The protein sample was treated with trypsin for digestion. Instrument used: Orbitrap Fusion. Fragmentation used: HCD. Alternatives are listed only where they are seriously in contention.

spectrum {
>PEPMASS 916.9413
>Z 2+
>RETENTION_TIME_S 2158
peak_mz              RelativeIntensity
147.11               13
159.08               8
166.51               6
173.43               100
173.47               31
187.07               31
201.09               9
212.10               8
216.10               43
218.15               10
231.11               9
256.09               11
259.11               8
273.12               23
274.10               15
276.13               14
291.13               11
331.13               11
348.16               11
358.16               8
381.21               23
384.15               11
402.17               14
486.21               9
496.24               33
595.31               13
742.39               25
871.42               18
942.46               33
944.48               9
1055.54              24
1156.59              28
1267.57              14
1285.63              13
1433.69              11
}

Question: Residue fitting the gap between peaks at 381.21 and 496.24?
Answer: Delta = 115.03; match: aspartate (D) (residue mass 115.03).

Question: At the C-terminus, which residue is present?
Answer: Residue: lysine (K).

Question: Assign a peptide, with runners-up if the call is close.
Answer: ADSQFQTLAEFVDYAK (almost certain)

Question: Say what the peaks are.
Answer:
y1: 147.11
y2: 218.15
y3: 381.21
y4: 496.24
y5: 595.31
y6: 742.39
y7: 871.42
y8: 942.46
y9: 1055.54
y10: 1156.59
b2: 187.07
b3: 274.10
b4: 402.17
b3-H2O: 256.09
b4-H2O: 384.15
a2: 159.08
AE internal: 201.09
SQ internal: 216.10
DSQ internal: 331.13
AEF internal: 348.16

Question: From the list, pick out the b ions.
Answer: b2, b3 and b4.

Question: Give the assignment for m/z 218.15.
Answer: m/z 218.15 represents y2, namely the last 2 residues (AK), charge 1+.

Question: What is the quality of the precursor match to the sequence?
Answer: The mass error is +2.8 ppm, as the calculated m/z is 916.9387.

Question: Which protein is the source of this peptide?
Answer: Recombinase RecA (HMPREF0397_1072, D5RCY7), residues 137 to 152.